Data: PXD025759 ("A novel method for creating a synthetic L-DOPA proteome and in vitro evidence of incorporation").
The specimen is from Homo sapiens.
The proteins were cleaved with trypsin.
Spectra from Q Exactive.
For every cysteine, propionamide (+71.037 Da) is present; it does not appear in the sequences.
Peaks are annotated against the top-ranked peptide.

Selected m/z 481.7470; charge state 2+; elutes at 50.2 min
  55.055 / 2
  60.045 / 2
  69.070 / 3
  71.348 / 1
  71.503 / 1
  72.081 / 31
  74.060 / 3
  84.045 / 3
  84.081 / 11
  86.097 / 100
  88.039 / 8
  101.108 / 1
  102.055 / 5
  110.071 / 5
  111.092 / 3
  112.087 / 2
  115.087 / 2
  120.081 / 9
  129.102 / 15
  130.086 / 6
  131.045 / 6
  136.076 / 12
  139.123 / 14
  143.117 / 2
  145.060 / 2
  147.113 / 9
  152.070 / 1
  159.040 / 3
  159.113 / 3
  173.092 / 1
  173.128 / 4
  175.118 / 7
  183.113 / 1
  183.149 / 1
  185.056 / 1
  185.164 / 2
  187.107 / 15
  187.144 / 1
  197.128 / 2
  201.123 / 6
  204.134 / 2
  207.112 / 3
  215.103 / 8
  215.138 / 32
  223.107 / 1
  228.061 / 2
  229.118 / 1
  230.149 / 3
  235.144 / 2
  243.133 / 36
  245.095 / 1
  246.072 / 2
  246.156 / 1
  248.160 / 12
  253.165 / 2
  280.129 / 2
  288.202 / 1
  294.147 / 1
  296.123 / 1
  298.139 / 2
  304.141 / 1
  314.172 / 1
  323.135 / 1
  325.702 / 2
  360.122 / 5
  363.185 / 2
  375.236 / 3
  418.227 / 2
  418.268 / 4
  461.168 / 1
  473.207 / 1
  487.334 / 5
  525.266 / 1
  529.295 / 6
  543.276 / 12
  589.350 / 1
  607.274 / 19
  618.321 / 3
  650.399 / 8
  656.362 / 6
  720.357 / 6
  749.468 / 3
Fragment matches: 74.060 imm T | 84.045 imm E-H2O | 84.081 imm K-NH3 | 86.097 imm L/I | 88.039 imm D | 101.108 imm K | 102.055 imm E | 129.102 y1-H2O | 130.086 y1-NH3 | 147.113 y1 | 215.138 a2 | 230.149 y2-H2O | 243.133 b2 | 245.095 internal PM[Oxidation] | 248.160 y2 | 304.141 y5++ | 360.122 internal PM[Oxidation]D | 363.185 y3 | 461.168 internal PM[Oxidation]DT | 473.207 internal LPM[Oxidation]D | 543.276 y5-CH4SO | 607.274 y5 | 656.362 y6-CH4SO | 720.357 y6
Call: IELPM[Oxidation]DTK
Reliability: 98%
Chemical formula: C41H71N9O15S
Share of listed intensity explained: 58%
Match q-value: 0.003
Observed mass: 961.479 Da
Order taken from the database: I1-E2, P4-M5